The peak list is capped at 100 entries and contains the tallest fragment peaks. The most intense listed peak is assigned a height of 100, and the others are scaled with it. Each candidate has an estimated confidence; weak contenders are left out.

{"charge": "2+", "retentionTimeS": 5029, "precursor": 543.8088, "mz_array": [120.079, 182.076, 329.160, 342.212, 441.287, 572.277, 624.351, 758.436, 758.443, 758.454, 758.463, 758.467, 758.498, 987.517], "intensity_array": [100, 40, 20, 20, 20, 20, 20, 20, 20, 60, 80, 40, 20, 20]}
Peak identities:
987.52: y9
342.21: b4
441.29: b5
758.45: b8
120.08: imm F
Possible peptides: {"VGGKVLGFFY": 0.90}
PTMs: none | Chemical formula: C55H79N11O12 | Calculated mass: 1085.5910 Da | Precursor error: +11.1 ppm | Explained intensity: 44% | Bond coverage: 4 of 9 | Protein match: Uncharacterized protein (CHLRE_05g234637v5, A8JE07) | Residues the ladder does not order: G2-K4, L6-F8, F9-Y10

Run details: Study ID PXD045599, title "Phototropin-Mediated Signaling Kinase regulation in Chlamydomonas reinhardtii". Sample species: Chlamydomonas reinhardtii. Cell lysis, methanol-chloroform precipitation, trypsin digestion, C18 cleanup, Fe-IMAC phosphopeptide enrichment, nanoUPLC C18 separation, TripleTOF 5600, label-free. Cleavage enzyme: trypsin. Run on TripleTOF 5600.